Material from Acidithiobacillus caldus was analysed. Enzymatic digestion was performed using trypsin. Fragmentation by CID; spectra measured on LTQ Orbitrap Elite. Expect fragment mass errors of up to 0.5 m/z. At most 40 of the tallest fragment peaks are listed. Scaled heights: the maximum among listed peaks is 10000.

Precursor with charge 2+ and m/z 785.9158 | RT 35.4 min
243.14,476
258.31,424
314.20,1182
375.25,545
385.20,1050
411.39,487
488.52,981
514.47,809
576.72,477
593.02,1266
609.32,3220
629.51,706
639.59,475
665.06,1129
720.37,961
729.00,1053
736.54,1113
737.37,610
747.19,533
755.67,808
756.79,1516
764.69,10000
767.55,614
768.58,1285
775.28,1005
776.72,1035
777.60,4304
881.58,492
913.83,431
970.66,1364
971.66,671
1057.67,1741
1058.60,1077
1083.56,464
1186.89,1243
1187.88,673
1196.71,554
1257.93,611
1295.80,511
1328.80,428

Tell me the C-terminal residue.
That is lysine (K).

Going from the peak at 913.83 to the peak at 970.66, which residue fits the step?
A difference of 56.83 is observed; it matches glycine (G), residue mass 57.02.

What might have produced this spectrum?
[Carbamyl]-AQAAESGKPAEIVEK
Estimated probability: 85%

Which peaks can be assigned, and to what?
243.14: b2 | 258.31: y2-H2O | 314.20: b3 | 375.25: y3 | 385.20: b4 | 488.52: y4 | 514.47: b5 | 629.51: y12^2 | 665.06: y13^2 | 729.00: y14^2 | 767.55: y7-H2O | 768.58: b8-H2O or y7-NH3 | 776.72: prec-H2O^2 | 913.83: y8 | 970.66: y9 | 971.66: y9 iso1 | 1057.67: y10 | 1058.60: y10 iso1 | 1083.56: b11 | 1186.89: y11 | 1187.88: y11 iso1 | 1196.71: b12 | 1257.93: y12 | 1295.80: b13 | 1328.80: y13

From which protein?
Elongation factor Ts (tsf, A0A1E7YJL2), residues 207 to 221.

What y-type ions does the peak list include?
y3, y4, y8, y9, y10, y11, y12, y13 and y14.

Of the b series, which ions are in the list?
b2, b3, b4, b5, b11, b12 and b13.

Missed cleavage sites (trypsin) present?
Missed cleavages: none.